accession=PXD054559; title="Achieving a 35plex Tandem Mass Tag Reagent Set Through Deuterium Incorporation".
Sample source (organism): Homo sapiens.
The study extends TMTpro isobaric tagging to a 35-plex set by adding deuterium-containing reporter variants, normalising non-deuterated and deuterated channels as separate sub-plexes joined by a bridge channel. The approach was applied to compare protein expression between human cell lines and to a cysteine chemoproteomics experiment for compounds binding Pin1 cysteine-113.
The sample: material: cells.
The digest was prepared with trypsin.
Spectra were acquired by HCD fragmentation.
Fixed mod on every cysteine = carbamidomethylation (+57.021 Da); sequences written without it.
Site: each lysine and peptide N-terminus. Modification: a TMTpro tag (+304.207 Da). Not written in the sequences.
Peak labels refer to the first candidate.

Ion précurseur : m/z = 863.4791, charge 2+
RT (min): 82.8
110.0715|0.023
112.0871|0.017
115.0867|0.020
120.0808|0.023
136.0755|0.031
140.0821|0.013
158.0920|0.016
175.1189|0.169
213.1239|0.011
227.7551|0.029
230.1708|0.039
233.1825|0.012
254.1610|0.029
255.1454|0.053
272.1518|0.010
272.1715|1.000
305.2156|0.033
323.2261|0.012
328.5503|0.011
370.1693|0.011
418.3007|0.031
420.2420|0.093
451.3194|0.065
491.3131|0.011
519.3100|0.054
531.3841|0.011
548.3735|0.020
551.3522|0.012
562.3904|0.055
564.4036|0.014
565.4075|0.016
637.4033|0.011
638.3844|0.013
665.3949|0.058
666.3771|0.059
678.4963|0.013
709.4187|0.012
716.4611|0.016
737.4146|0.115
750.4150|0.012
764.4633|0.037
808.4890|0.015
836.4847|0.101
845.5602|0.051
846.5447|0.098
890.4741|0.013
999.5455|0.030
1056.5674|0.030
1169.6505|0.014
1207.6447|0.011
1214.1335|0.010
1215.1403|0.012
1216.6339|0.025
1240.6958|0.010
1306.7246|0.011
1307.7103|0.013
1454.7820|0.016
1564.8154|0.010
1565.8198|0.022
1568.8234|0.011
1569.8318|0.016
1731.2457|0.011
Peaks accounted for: 112.0871 = immonium R-NH3, 120.0808 = immonium F, 136.0755 = immonium Y, 158.0920 = y(1)-NH3, 175.1189 = y(1), 254.1610 = y(2)-H2O, 255.1454 = y(2)-NH3, 272.1715 = y(2), 305.2156 = tag ion, 370.1693 = y(3)-NH3, 420.2420 = b(1), 491.3131 = a(2), 519.3100 = b(2), 638.3844 = a(3), 666.3771 = b(3), 709.4187 = a(4), 737.4146 = b(4), 808.4890 = a(5), 836.4847 = b(5), 890.4741 = y(8), 999.5455 = b(6), 1056.5674 = b(7), 1169.6505 = b(8), 1207.6447 = y(11), 1240.6958 = b(9), 1306.7246 = y(12), 1454.7820 = b(11)
Call: DVFAVYGIAVDPR
Match confidence: confident
Modifications: only the fixed ones | Formula: C74[13C]7H125N17[15N]2O22 | Calculated mass: 1724.9422 Da | Precursor mass error: +0.8 ppm | Intensity explained: 71% | Cleavages seen: 11 of 12 | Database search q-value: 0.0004 | Species: Homo sapiens | Neutral mass: 1724.944 Da